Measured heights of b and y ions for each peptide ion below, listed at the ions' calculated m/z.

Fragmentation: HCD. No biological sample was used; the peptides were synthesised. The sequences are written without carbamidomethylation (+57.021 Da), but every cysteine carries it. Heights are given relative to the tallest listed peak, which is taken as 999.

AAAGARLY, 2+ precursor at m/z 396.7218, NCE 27
136.074	23	imm Y
143.081	389	b2
182.081	34	y1
214.119	52	b3
271.140	12	b4
290.166	7	y5++
295.165	9	y2
325.685	124	y6++
361.203	29	y7++
451.266	23	y3
498.278	9	b6
522.303	86	y4
579.325	538	y5
611.362	12	b7
650.362	999	y6
721.399	114	y7

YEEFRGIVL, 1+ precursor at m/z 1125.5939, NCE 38
293.113	999	b2
422.156	802	b3
704.445	624	y6
725.325	475	b5
833.488	344	y7
895.431	210	b7

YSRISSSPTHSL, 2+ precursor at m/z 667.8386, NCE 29
110.071	488	imm H
219.134	88	y2
356.193	358	y3
407.204	48	b3
439.722	13	b8++
457.241	29	y4
490.246	21	b9++
520.288	16	b4
554.293	130	y5
558.775	785	b10++
586.307	22	y11++
602.291	999	b11++
607.320	32	b5
641.325	45	y6
694.352	32	b6
728.357	23	y7
781.384	232	b7
815.389	20	y8
878.437	22	b8
928.473	36	y9
979.484	678	b9
1116.543	66	b10

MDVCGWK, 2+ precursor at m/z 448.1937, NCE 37
147.113	562	y1
247.075	537	b2
333.192	506	y2
346.143	52	b3
390.214	728	y3
550.244	999	y4
649.313	518	y5
764.340	768	y6

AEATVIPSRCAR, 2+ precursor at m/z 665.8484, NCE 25
175.119	92	y1
201.087	33	b2
272.124	35	b3
373.690	71	y6++
430.232	31	y7++
472.240	89	b5
530.290	53	y9++
565.809	999	y10++
585.324	59	b6
746.373	143	y6
1156.578	71	b11

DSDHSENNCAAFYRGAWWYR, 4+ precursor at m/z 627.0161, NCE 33
175.119	138	y1
203.066	19	b2
338.182	25	y2
450.160	113	b8++
455.152	46	b4
524.262	57	y3
530.175	59	b9++
542.184	26	b5
579.286	138	y8++
652.820	452	y9++
671.227	74	b6
688.338	999	y10++
710.341	18	y4
723.857	683	y11++
781.378	51	y5
785.270	123	b7
803.872	217	y12++
838.399	73	y6
899.313	69	b8

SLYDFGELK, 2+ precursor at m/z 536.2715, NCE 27
147.113	18	y1
201.123	290	b2
260.197	55	y2
297.168	2	y5++
364.187	16	b3
389.239	7	y3
436.213	76	y7++
446.261	57	y4
479.214	12	b4
492.755	17	y8++
593.329	224	y5
626.282	1	b5
708.356	288	y6
812.346	1	b7
871.420	999	y7
984.504	9	y8

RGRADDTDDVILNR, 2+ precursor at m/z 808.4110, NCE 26
175.119	221	y1
289.162	38	y2
370.231	64	b3
402.246	34	y3
441.268	41	b4
501.715	33	b9++
515.330	65	y4
556.295	755	b5
607.792	37	b11++
614.398	659	y5
671.322	379	b6
701.850	84	y12++
721.355	115	b13++
729.425	999	y6
730.360	499	y13++
887.397	664	b8
945.500	496	y8
1002.424	367	b9
1060.527	716	y9
1175.554	45	y10
1441.703	120	b13